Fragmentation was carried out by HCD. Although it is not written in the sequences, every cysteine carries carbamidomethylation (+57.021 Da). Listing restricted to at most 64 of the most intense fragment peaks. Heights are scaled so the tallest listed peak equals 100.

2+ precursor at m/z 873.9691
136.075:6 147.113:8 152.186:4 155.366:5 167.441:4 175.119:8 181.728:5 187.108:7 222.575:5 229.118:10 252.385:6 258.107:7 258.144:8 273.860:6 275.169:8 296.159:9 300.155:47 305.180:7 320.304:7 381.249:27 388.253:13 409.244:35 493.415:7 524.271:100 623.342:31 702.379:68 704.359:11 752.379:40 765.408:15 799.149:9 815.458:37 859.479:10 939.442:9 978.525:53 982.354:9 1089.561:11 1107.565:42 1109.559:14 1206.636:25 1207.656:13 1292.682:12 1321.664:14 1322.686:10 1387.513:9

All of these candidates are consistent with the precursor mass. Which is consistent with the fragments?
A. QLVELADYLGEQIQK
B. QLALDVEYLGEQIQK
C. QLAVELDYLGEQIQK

Answer: B, QLALDVEYLGEQIQK. b and y ion matches: 6 for A, 9 for B and 7 for C.

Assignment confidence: 99%
Identified fragments: 147.113: y1 | 275.169: y2 | 388.253: y3 | 702.379: y6 | 815.458: y7 | 978.525: y8 | 1107.565: y9 | 1206.636: y10 | 1321.664: y11 | 258.144: y2-NH3 | 1089.561: y9-H2O | 296.159: b3-NH3 | 409.244: b4-NH3 | 524.271: b5-NH3 | 623.342: b6-NH3 | 752.379: b7-NH3 | 229.118: int LD | 258.107: int EQ | 300.155: int ALD | 136.075: imm Y